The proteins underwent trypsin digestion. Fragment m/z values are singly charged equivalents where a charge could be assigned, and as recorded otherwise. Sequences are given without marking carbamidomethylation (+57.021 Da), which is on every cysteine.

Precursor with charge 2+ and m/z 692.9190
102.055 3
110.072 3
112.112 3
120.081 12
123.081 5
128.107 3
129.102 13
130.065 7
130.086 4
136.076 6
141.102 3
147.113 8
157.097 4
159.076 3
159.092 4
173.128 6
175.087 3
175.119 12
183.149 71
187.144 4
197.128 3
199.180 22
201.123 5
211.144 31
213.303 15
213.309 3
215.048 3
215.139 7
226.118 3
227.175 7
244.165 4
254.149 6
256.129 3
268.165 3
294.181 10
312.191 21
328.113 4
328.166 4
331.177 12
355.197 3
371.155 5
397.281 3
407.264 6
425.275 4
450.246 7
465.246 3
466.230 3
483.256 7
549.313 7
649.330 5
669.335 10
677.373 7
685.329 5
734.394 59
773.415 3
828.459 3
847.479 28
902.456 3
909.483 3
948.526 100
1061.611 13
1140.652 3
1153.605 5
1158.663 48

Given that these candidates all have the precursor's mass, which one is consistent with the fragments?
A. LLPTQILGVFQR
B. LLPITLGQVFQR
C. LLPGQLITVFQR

B; LLPITLGQVFQR. In terms of matched b and y ions, the counts are 7 for A, 10 for B and 6 for C.

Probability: 99%
Peak assignments:
m/z 120.081: imm F
m/z 175.119: y1
m/z 183.149: internal-LP-CO
m/z 187.144: internal-IT-CO
m/z 197.128: internal-IT-H2O
m/z 199.180: a2
m/z 211.144: internal-LP
m/z 215.139: internal-IT
m/z 227.175: b2
m/z 294.181: internal-PIT-H2O
m/z 312.191: internal-PIT
m/z 425.275: internal-LPIT
m/z 450.246: y3
m/z 549.313: y4
m/z 677.373: y5
m/z 734.394: y6
m/z 847.479: y7
m/z 948.526: y8
m/z 1061.611: y9
m/z 1140.652: y10-H2O
m/z 1158.663: y10